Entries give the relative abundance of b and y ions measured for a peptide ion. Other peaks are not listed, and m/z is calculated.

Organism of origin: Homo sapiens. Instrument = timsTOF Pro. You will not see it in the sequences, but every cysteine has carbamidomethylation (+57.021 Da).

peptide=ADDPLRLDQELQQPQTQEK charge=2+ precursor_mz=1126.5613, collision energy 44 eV
404.214	37	y3
505.262	15	y4
730.373	100	y6
781.420	78	b7
858.432	71	y7
896.447	32	b8
986.490	58	y8
1024.506	88	b9
1099.574	27	y9
1153.548	82	b10
1356.675	30	y11

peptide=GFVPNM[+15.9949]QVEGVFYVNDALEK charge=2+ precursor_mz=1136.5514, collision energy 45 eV
304.166	78	b3
401.218	100	b4
460.277	100	y4
575.304	72	y5
662.297	56	b6
689.346	78	y6
788.415	15	y7
790.355	63	b7
889.424	47	b8
951.478	63	y8
1018.466	81	b9
1075.488	17	b10
1098.547	38	y9
1174.556	47	b11
1254.636	12	y11
1383.679	19	y12

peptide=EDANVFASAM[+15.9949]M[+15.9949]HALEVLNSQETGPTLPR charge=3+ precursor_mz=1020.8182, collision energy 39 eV
245.077	52	b2
272.172	100	y2
316.114	65	b3
385.256	46	y3
430.157	75	b4
499.767	28	y9++
529.225	61	b5
583.356	69	y5
600.304	46	y11++
640.378	40	y6
656.846	73	y12++
668.768	39	b12++
676.294	64	b6
706.381	37	y13++
741.425	90	y7
747.331	29	b7
760.829	45	b14++
825.350	37	b15++
834.363	30	b8
870.468	64	y8
874.885	75	b16++
905.400	16	b9
931.427	35	b17++
988.448	58	b18++
998.527	35	y9
1031.964	37	b19++
1052.435	7	b10
1078.527	57	y19++
1085.559	20	y10
1095.993	49	b20++
1114.046	32	y20++
1157.562	40	y21++
1160.515	52	b21++
1193.080	33	y22++
1199.601	65	y11
1211.038	46	b22++
1239.549	25	b23++
1266.615	58	y23++
1312.686	37	y12
1316.149	8	y24++
1338.599	65	b25++
1373.170	27	y25++
1395.141	24	b26++
1411.754	16	y13
1520.651	17	b14

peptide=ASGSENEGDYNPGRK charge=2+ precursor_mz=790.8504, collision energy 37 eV
303.130	54	b4
360.235	25	y3
432.173	28	b5
457.288	100	y4
546.215	75	b6
571.331	19	y5
675.258	57	b7
732.279	19	b8
734.394	20	y6
847.306	29	b9
849.421	51	y7
906.443	34	y8
1010.370	50	b10
1035.485	28	y9
1124.413	28	b11
1149.528	20	y10
1278.571	38	y11

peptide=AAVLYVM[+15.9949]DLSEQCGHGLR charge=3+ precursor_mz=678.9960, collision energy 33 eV
242.150	16	b3
288.203	36	y2
345.224	43	y3
355.234	67	b4
478.722	16	y8++
482.283	51	y4
518.297	18	b5
522.238	39	y9++
539.305	40	y5
578.780	53	y10++
617.366	34	b6
636.294	49	y11++
699.336	41	y6
709.811	44	y12++
759.345	72	y13++
827.394	56	y7
840.877	100	y14++
897.419	100	y15++
946.953	40	y16++
956.437	46	y8
1043.469	25	y9
1156.553	16	y10
1271.580	18	y11

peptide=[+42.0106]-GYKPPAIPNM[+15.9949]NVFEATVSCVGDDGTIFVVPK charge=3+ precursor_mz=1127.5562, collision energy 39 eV
442.302	8	y4
621.303	16	b11++
1127.555	98	b10
1127.557	100	y21++
1146.045	36	b21++
1306.622	63	y24++
1340.667	6	b12
1363.164	49	y25++
1398.683	7	y26++

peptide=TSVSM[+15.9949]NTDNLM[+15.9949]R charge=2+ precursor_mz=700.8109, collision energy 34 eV
322.154	67	y2
375.187	45	b4
435.238	58	y3
522.223	35	b5
549.281	60	y4
636.266	46	b6
664.308	76	y5
765.356	58	y6
852.340	31	b8
879.399	100	y7
1026.434	47	y8
1079.467	26	b10
1113.466	56	y9

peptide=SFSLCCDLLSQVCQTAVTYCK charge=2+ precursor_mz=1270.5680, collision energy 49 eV
307.143	38	y2
322.140	37	b3
435.224	14	b4
470.207	40	y3
571.254	100	y4
595.254	34	b5
670.323	15	y5
741.360	7	y6
842.408	25	y7
870.312	25	b7
970.466	21	y8
983.396	34	b8
1096.480	14	b9
1130.497	26	y9
1183.512	15	b10
1229.565	17	y10
1311.571	24	b11
1357.624	18	y11
1410.639	30	b12
1444.656	33	y12
1557.740	42	y13
1670.824	15	y14

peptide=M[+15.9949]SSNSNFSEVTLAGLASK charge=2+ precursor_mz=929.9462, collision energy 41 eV
234.145	47	y2
235.075	34	b2
305.182	43	y3
418.266	25	y4
436.150	38	b4
475.287	66	y5
523.182	63	b5
546.325	100	y6
637.225	18	b6
659.409	39	y7
760.456	34	y8
784.293	32	b7
859.525	8	y9
871.325	18	b8
988.567	18	y10
1000.368	55	b9
1075.599	87	y11
1099.436	36	b10
1222.668	15	y12
1336.711	15	y13
1384.605	7	b13
1423.743	42	y14
1624.818	16	y16

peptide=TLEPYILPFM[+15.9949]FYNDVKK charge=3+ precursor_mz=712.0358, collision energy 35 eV
344.182	12	b3
457.243	23	y7++
489.303	87	y4
603.346	38	y5
652.821	86	y10++
709.363	100	y11++
717.382	52	b6
766.409	44	y6
830.466	10	b7
895.963	82	y14++
913.478	10	y7
994.497	45	b16++
1060.513	48	y8
1304.634	38	y10
1368.691	10	b11
1417.718	13	y11

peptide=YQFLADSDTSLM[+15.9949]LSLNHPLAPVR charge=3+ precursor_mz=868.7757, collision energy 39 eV
292.129	100	b2
371.240	32	y3
395.240	51	y7++
439.198	83	b3
442.277	38	y4
552.282	28	b4
552.320	26	y10++
555.361	23	y5
608.862	54	y11++
623.319	53	b5
652.414	42	y6
682.379	18	y12++
738.346	32	b6
738.921	30	y13++
782.437	11	y14++
789.473	61	y7
825.378	13	b7
832.961	17	y15++
890.475	39	y16++
903.516	20	y8
933.991	32	y17++
940.405	9	b8
991.504	40	y18++
1016.600	9	y9
1025.483	19	b18++
1027.023	43	y19++
1083.565	19	y20++
1103.632	12	y10
1157.099	34	y21++
1216.716	9	y11
1363.751	19	y12
1388.604	18	b12

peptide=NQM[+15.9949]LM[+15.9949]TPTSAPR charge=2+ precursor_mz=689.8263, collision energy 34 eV
243.109	100	b2
272.172	69	y2
390.144	80	b3
430.241	30	y4
503.228	77	b4
531.289	74	y5
628.341	97	y6
729.389	66	y7
876.424	70	y8
989.508	17	y9
1036.444	59	b9
1136.544	44	y10